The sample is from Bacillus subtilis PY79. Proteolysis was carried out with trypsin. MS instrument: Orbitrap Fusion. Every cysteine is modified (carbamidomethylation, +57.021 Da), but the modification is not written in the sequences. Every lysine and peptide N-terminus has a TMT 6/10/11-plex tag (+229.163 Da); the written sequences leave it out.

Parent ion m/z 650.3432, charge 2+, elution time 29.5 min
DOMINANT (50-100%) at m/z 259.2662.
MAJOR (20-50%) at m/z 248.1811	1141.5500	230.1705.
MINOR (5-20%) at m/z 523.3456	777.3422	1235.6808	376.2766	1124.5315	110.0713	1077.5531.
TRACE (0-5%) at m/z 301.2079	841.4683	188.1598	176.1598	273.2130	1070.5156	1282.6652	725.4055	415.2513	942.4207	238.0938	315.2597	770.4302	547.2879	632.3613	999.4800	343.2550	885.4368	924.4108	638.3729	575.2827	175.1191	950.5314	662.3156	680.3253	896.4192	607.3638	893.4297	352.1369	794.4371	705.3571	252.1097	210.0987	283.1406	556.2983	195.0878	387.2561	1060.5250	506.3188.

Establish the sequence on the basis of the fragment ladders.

Precursor at m/z 650.3432 and 2+, hence neutral mass 1298.672 Da.

Take water plus a proton (19.018) as the start and read the y series from the C-terminus:
y1 376.2766: +357.2588 = K(+229.16)
y2 523.3456: +147.0690 = F
y3 638.3729: +115.0273 = D
y4 725.4055: +87.0326 = S
y5 885.4368: +160.0313 = C(+57.02)
y6 999.4800: +114.0432 = N
Gap from the last y ion to MH+: 300.20 = A with the terminal +229.16

The b series is read from the N-terminus and starts from a proton (1.007):
b1 301.2079: +300.2006 = A with the terminal +229.16
b2 415.2513: +114.0434 = N
b3 575.2827: +160.0314 = C(+57.02)
b4 662.3156: +87.0329 = S
b5 777.3422: +115.0266 = D
b6 924.4108: +147.0686 = F
Step from the final b ion to the whole peptide (MH+ - H2O): 357.26 = K(+229.16)

Matched peptide: ANCSDFK. Calculated mass: 1298.669 Da.

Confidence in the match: very strong, 99%
Interpreted peaks: 230.1705: whole tag; 273.2130: a1; 301.2079: b1; 376.2766: y1; 387.2561: a2; 415.2513: b2; 506.3188: y2-NH3; 523.3456: y2; 547.2879: a3; 575.2827: b3; 638.3729: y3; 662.3156: b4; 725.4055: y4; 777.3422: b5; 885.4368: y5; 896.4192: a6; 924.4108: b6; 999.4800: y6